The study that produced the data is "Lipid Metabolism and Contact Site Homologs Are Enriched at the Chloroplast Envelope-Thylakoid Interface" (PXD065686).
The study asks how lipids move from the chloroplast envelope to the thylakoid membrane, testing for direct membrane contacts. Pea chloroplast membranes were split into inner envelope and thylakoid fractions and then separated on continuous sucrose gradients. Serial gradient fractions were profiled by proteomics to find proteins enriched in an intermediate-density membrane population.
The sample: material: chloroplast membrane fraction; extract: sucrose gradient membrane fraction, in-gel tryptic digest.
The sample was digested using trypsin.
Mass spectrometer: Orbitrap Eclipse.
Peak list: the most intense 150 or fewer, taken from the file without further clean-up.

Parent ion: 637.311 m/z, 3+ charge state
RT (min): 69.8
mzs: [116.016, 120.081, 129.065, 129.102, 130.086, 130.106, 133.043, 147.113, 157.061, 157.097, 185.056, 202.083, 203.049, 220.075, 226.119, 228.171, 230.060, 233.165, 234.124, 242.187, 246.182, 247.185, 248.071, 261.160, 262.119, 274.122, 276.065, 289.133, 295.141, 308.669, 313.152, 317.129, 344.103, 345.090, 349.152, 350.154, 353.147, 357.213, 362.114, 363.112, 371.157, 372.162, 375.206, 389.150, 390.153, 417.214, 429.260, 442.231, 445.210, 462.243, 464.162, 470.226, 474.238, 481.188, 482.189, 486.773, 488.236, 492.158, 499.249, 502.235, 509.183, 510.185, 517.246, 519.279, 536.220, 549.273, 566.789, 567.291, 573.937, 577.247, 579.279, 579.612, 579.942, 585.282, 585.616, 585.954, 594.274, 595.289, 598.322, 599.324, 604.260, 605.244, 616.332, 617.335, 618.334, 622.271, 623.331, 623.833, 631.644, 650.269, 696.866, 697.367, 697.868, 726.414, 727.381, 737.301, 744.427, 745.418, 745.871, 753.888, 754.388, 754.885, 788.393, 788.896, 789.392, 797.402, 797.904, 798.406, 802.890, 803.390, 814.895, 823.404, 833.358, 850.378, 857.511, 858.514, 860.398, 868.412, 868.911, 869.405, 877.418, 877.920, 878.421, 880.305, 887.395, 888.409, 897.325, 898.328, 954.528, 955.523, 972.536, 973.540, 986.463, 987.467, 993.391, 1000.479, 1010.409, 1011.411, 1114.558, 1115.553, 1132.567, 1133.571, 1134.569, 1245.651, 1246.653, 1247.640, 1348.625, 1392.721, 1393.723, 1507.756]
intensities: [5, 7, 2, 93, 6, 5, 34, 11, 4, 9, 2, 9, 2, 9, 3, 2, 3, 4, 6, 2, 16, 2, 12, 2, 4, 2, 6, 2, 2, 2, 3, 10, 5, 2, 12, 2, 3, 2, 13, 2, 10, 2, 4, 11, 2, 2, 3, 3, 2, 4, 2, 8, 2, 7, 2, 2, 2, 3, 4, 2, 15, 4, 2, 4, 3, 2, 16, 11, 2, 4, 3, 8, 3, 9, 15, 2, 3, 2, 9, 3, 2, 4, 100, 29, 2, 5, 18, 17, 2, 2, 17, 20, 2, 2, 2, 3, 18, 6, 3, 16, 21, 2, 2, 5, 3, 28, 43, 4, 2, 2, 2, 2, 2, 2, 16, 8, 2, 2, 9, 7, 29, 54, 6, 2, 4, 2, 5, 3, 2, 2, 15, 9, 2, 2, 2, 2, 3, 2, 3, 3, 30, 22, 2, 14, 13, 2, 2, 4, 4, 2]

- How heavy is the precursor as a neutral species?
  First m/z − 1.00728, then × 3: 1908.911 Da.

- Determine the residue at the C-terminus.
  It is lysine (K).

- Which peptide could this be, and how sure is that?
  GVC(cam)SNFLC(cam)DLKPGSEVK (secure, 99%)

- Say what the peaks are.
  120.081 -> imm. F, 129.102 -> a2, 130.086 -> y1-NH3, 130.106 -> a2 isotope, 133.043 -> imm. C(cam), 147.113 -> y1, 157.097 -> b2, 202.083 -> internal-SN, 220.075 -> internal-C(cam)S-CO, 228.171 -> y2-H2O, 230.060 -> internal-C(cam)S-H2O, 233.165 -> internal-FL-CO, 234.124 -> internal-NF-CO, 242.187 -> internal-LK, 246.182 -> y2, 247.185 -> y2 isotope, 248.071 -> internal-C(cam)S, 261.160 -> internal-FL, 262.119 -> internal-NF, 274.122 -> internal-LC(cam), 276.065 -> internal-C(cam)D, 289.133 -> a3, 308.669 -> y6 2+, 317.129 -> b3, 344.103 -> internal-C(cam)SN-H2O, 349.152 -> internal-SNF, 350.154 -> internal-SNF isotope, 357.213 -> y3-H2O, 362.114 -> internal-C(cam)SN, 371.157 -> internal-PGSE, 372.162 -> internal-PGSE isotope, 375.206 -> internal-NFL, 389.150 -> internal-LC(cam)D, 390.153 -> internal-LC(cam)D isotope, 429.260 -> y8 2+, 470.226 -> internal-PGSEV, 486.773 -> y9 2+, 502.235 -> internal-LC(cam)DL, 509.183 -> internal-C(cam)SNF, 510.185 -> internal-C(cam)SNF isotope, 517.246 -> internal-C(cam)DLK, 519.279 -> y5, 536.220 -> internal-FLC(cam)D, 566.789 -> y10 2+, 567.291 -> y10 2+ isotope, 585.282 -> y15 3+, 585.616 -> y15 3+ isotope, 585.954 -> y15 3+ 2nd isotope, 598.322 -> y6-H2O, 599.324 -> y6-H2O isotope, 616.332 -> y6, 617.335 -> y6 isotope, 618.334 -> y6 2nd isotope, 623.331 -> y11 2+, 623.833 -> y11 2+ isotope, 696.866 -> y12 2+, 697.367 -> y12 2+ isotope, 697.868 -> y12 2+ 2nd isotope, 726.414 -> y7-H2O, 744.427 -> y7, 753.888 -> y13 2+, 754.388 -> y13 2+ isotope, 754.885 -> y13 2+ 2nd isotope, 788.393 -> y14-H2O 2+, 788.896 -> y14-NH3 2+, 789.392 -> y14-NH3 2+ isotope, 797.402 -> y14 2+, 797.904 -> y14 2+ isotope, 798.406 -> y14 2+ 2nd isotope, 857.511 -> y8, 858.514 -> y8 isotope, 868.412 -> y15-H2O 2+, 868.911 -> y15-NH3 2+, 869.405 -> y15-NH3 2+ isotope, 877.418 -> y15 2+, 877.920 -> y15 2+ isotope, 878.421 -> y15 2+ 2nd isotope, 954.528 -> y9-H2O, 955.523 -> y9-H2O isotope, 972.536 -> y9, 973.540 -> y9 isotope, 1114.558 -> y10-H2O, 1115.553 -> y10-NH3, 1132.567 -> y10, 1133.571 -> y10 isotope, 1134.569 -> y10 2nd isotope, 1245.651 -> y11, 1246.653 -> y11 isotope, 1392.721 -> y12, 1393.723 -> y12 isotope